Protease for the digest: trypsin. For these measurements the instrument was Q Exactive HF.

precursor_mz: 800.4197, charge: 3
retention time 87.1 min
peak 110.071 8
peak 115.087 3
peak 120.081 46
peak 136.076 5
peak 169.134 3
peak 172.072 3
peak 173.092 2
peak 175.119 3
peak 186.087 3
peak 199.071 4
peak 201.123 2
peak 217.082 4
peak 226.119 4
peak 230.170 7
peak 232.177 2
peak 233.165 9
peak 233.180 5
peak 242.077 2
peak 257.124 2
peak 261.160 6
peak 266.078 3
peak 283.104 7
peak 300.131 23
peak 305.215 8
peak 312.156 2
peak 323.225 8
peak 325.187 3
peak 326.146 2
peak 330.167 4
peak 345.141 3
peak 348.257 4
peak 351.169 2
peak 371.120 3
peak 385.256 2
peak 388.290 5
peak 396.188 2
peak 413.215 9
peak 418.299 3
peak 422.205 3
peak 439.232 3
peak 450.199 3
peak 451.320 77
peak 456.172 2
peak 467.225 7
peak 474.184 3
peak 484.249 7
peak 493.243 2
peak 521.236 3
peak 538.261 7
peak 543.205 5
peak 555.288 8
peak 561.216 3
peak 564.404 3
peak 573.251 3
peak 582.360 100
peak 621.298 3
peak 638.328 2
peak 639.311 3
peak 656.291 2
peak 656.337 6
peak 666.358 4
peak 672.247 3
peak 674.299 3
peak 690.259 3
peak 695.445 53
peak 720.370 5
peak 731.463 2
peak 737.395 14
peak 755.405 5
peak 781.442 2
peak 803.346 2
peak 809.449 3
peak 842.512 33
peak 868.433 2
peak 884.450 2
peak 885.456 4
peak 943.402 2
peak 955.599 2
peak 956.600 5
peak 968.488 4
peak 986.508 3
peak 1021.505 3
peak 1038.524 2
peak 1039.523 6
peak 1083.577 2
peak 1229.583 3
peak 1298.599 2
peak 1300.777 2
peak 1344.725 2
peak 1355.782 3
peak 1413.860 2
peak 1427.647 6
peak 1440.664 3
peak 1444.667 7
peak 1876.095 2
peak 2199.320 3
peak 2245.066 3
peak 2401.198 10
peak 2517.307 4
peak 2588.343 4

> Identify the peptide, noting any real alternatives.
NGQLAATVETAGDSELFLMK[+304.2071] (confidence 0.99)

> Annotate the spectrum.
120.081  imm(F)
172.072  b2+
173.092  internal AT
186.087  internal GQ
199.071  internal SE-H2O
201.123  internal TV
217.082  internal SE
233.165  internal LF-CO
261.160  internal LF
283.104  b3-NH3+
300.131  b3+
305.215  cleaved tag
312.156  internal TVE-H2O
330.167  internal TVE
345.141  internal TAGD
396.188  b4-NH3+
413.215  b4+
451.320  y1+
467.225  b5-NH3+
484.249  b5+
538.261  b6-NH3+
555.288  b6+
582.360  y2+
638.328  b7-H2O+
639.311  b7-NH3+
656.337  b7+
695.445  y3+
737.395  b8-H2O+
755.405  b8+
842.512  y4+
884.450  b9+
955.599  y5+
1038.524  b11-H2O+
1298.599  b14-NH3+
1444.667  b15+

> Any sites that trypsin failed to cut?
Missed sites: 0.